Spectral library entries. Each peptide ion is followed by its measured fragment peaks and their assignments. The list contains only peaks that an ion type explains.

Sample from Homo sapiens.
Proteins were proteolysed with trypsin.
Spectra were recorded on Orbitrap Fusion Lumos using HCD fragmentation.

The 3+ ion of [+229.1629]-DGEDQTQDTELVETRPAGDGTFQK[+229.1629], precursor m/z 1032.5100
230.17   56 intact tag
345.20   33 b(1)
376.28   31 y(1)
402.22   10 b(2)
503.27   11 a(3)
504.34   9 y(2)
531.26   22 b(3)
646.29   100 b(4)
651.40   14 y(3)
703.88   63 y(11) 2+
774.34   16 b(5)
809.47   100 y(5)
875.40   14 b(6)
973.97   15 b(15) 2+
989.53   49 y(16) 2+
1026.51   15 precursor-H2O 3+
1026.84   60 precursor-NH3 3+
1047.04   13 y(17) 2+
1118.48   47 b(8)
1144.03   49 b(19) 2+
1144.53   75 b(19) 2+ isotope
1149.61   32 y(9)
1217.11   21 y(20)-NH3 2+
1225.62   17 y(20) 2+
1226.12   38 y(20) 2+ isotope
1348.57   18 b(10)
Confidence: 99%

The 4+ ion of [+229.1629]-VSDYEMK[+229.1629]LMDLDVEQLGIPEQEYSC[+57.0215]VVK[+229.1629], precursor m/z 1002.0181
136.08   5 Y immonium
199.11   7 int PE-CO
201.12   4 int DL-CO
227.10   11 int PE
229.12   5 int DL
230.17   19 intact tag
240.10   11 int EQ-H2O
258.11   12 int EQ
299.17   4 int QLG
329.24   8 b(1)
355.16   20 int PEQ
376.28   53 y(1)
475.34   42 y(2)
484.20   23 int PEQE
531.30   19 b(3)
574.41   20 y(3)
647.27   6 int PEQEY
656.36   25 b(7) 2+
712.90   20 b(8) 2+
725.36   4 y(10)-H2O 2+
734.37   11 y(10) 2+
734.44   12 y(4)
734.87   15 y(10) 2+ isotope
778.42   19 b(9) 2+
821.47   36 y(5)
823.40   7 b(5)
835.93   50 b(10) 2+
892.47   11 b(11) 2+
940.99   3 b(12)-H2O 2+
949.99   100 b(12) 2+
984.54   28 y(6)
999.52   27 b(13) 2+
1055.04   5 b(14)-H2O 2+
1064.04   51 b(14) 2+
1113.58   14 y(7)
1114.58   15 y(7) isotope
1119.07   6 b(15)-H2O 2+
1128.07   49 b(15) 2+
1184.61   10 b(16) 2+
1185.12   19 b(16) 2+ isotope
1213.12   42 b(17) 2+
1213.63   69 b(17) 2+ isotope
1269.66   6 b(18) 2+
1450.71   4 y(10)-NH3
1467.74   40 y(10)
Confidence: 99%

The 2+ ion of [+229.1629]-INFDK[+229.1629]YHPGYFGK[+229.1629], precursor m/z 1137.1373
230.17   56 intact tag
315.26   9 a(1)
343.25   9 b(1)
376.28   8 y(1)
433.30   17 y(2)
457.30   7 b(2)
580.37   11 y(3)
658.39   7 int K[+229.1629]YH
688.90   8 b(7) 2+
719.39   27 b(4)
743.42   9 y(4)
777.95   15 y(9) 2+
778.45   27 y(9) 2+ isotope
800.45   11 y(5)
897.50   100 y(6)
966.01   5 y(12) 2+
1034.55   13 y(7)
1076.65   20 b(5)
1128.63   19 precursor-NH3 2+
1211.71   7 a(6)
1212.72   10 a(6) isotope
1239.71   15 b(6)
1240.72   15 b(6) isotope
1348.77   11 a(7)
1349.78   13 a(7) isotope
1376.76   24 b(7)
Confidence: 99%